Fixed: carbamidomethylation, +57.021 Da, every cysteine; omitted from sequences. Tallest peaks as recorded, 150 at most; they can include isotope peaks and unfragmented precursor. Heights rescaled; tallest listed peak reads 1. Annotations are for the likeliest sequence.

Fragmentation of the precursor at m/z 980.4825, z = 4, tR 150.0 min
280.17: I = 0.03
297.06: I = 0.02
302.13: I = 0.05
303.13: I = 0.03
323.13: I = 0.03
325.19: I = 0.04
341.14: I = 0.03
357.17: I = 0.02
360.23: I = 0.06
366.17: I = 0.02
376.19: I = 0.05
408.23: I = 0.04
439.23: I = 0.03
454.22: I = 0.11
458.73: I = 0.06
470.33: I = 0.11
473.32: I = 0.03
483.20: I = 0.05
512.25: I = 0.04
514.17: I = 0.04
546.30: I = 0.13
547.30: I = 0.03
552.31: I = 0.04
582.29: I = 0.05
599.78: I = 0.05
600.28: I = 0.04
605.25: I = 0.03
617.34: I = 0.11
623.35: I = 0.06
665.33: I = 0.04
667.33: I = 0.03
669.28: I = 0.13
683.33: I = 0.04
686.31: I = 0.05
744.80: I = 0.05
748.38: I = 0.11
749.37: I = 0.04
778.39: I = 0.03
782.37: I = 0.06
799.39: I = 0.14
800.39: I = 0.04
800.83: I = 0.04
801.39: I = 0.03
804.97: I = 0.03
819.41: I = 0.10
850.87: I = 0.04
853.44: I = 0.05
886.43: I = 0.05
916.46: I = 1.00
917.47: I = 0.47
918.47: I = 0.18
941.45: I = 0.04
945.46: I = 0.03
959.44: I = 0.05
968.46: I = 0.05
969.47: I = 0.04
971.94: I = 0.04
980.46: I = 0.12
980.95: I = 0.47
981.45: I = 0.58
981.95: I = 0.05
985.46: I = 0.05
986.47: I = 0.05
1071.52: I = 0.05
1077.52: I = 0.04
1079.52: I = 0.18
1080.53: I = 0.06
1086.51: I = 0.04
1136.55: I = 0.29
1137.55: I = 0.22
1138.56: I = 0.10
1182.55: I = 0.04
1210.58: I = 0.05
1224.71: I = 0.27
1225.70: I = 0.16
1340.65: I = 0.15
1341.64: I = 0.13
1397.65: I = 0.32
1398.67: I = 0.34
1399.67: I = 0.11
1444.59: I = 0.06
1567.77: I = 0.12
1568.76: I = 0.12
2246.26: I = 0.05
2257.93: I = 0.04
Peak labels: 376.19 y3 +NSR | 546.30 y5 +AV | 617.34 y6 +A | 748.38 y7 +M | 819.41 y8 +A | 916.46 y9 +P | 458.73 y9++ | 1079.52 y10 +Y | 1136.55 y11 +G | 1340.65 y13 +GF | 1397.65 y14 +G | 1567.77 y16 +GI | 686.31 b5 | 799.39 b6 +L | 985.46 b7 +W | 1086.51 b8 +T | 366.17 y7-NH3++ | 483.20 b4-NH3 | 669.28 b5-NH3 | 782.37 b6-NH3 | 968.46 b7-NH3 | 302.13 int(TEA) | 325.19 int(PNL) | 582.29 int(PNLEQ) | 683.33 int(PNLEQT) | 547.30 y5 isotope | 800.39 b6 isotope | 801.39 b6 2nd isotope | 917.47 y9 isotope | 918.47 y9 2nd isotope | 969.47 b7-NH3 isotope | 986.47 b7 isotope | 1080.53 y10 isotope | 1137.55 y11 isotope | 1138.56 y11 2nd isotope | 1568.76 y16 isotope
Putative IDs:
1. QQWGWLWTEAAAQPNLEQTLGIGGFGYPAMAAVNSR (prob. 0.90)
Mods: none
Backbone bonds with an ion: 15 of 35
Source protein: protein disulfide-isomerase (MEDL_3783, A0A8S3PWP0)
Position in protein: 187-222
Protein's organism: Mytilus edulis
Precursor neutral mass: 3917.901 Da

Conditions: The sample originates from Mytilus edulis. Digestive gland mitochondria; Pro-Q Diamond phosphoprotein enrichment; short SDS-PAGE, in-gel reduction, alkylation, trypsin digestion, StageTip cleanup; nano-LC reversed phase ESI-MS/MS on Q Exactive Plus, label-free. The sample: material: digestive gland mitochondria; extract: phosphoprotein enrichment; treatment: hypoxia-reoxygenation (10 min anoxia, 15 min reoxygenation). The proteins were cleaved with trypsin.